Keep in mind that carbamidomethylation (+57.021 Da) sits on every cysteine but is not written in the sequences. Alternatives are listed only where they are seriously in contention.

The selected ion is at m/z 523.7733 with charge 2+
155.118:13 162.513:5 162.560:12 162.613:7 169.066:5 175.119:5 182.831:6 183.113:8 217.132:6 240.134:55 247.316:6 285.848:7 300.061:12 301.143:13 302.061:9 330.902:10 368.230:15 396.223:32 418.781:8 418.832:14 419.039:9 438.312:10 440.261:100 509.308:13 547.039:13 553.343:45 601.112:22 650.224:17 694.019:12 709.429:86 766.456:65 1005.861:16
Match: S[+79.9663]LGGVIPAPR
Probability correct: 0.99
PTMs: phosphorylation on S1 | Monoisotopic mass: 1045.5321 Da | Intensity explained: 62% | Backbone bonds with an ion: 5 of 9 | Residues the ladder does not order: S1-L2, G4-V5, P7-P9
Peak assignments:
mz,ion
440.261,y4
709.429,y7
766.456,y8
240.134,b3-H3PO4
553.343,y5
396.223,b5-H3PO4
509.308,b6-H3PO4
183.113,b2-H3PO4
175.119,y1

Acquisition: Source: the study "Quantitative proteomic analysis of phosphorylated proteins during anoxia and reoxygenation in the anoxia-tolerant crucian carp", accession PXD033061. Origin (species): Carassius carassius. The sample: material: brain; extract: phosphopeptides (TiO2 enrichment). Cleaved with trypsin. Data were collected on Q Exactive.